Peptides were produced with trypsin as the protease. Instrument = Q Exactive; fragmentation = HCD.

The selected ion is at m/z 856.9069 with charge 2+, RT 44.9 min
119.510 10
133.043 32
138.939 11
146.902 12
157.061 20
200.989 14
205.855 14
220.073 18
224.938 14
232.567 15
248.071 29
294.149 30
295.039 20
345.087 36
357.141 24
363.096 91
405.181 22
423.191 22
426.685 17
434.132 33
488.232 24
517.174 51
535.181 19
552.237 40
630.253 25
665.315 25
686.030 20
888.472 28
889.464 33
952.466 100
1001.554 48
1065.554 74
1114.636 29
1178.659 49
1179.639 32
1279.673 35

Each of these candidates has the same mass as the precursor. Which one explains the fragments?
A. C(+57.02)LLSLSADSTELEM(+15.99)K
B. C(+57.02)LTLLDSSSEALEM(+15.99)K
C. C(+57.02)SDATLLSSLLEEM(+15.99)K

C(+57.02)SDATLLSSLLEEM(+15.99)K, option C. Series b and y, matched ions: 3 for A, 2 for B and 11 for C.

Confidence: 0.99
Peaks accounted for: 952.466 y8, 363.096 b3, 1065.554 y9, 517.174 b5-H2O, 1001.554 y9-CH4SO, 552.237 y4, 345.087 b3-H2O, 1279.673 y11, 434.132 b4, 133.043 a1, 294.149 y2, 1114.636 y10-CH4SO, 248.071 b2, 888.472 y8-CH4SO, 630.253 b6-H2O, 665.315 y5, 488.232 y4-CH4SO, 423.191 y3, 405.181 y3-H2O, 535.181 b5, 220.073 a2